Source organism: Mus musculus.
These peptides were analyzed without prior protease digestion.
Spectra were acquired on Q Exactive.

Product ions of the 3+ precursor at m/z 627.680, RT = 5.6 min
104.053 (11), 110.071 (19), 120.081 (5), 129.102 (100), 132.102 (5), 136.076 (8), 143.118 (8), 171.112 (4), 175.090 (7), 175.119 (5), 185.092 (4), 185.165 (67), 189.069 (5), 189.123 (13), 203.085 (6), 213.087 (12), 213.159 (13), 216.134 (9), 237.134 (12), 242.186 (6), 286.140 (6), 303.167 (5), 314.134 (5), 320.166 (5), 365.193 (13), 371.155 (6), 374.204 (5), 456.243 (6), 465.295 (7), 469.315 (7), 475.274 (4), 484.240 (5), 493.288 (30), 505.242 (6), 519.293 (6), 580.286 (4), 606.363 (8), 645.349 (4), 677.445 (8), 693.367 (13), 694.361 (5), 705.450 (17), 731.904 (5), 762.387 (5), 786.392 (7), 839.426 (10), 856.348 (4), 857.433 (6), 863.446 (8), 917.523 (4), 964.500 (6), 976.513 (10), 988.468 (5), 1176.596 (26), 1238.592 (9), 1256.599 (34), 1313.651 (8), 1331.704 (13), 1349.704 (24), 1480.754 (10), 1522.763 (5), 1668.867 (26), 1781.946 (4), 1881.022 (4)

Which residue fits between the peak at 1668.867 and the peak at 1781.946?
The step is 113.079; leucine or isoleucine (L/I) has residue mass 113.084 and matches it.

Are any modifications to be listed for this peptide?
None to report.

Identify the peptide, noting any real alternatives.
{"VLKQVHPDTGISSKAMGI": 0.99}

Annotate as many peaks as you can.
104.053 Imm-M, 110.071 Imm-H, 132.102 y1, 171.112 y2-H2O, 185.165 a2, 189.123 y2, 213.159 b2, 303.167 SSK internal, 314.134 PDT internal, 320.166 y3, 365.193 QVH internal, 371.155 PDTG internal, 374.204 SSKA internal, 469.315 b4, 484.240 PDTGI internal, 493.288 KQVH internal, 519.293 y5, 580.286 y12-NH3²⁺, 677.445 a6, 693.367 y7, 705.450 b6, 762.387 y15-NH3²⁺, 917.523 b8, 964.500 y10, 1176.596 y12, 1313.651 y13, 1522.763 y15-H2O, 1668.867 y16, 1781.946 y17, 1881.022 precursor

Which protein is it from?
H2B.U histone 2 (H2bu2, Q9D2U9), residues 45 to 62; the same sequence is also encoded elsewhere (other genes: 14).

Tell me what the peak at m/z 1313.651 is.
That peak, m/z 1313.651, is y13: the last 13 residues (HPDTGISSKAMGI), charge 1+.

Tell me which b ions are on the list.
b2, b4, b6 and b8.

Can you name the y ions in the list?
y1, y2, y3, y5, y7, y10, y12, y13, y16 and y17.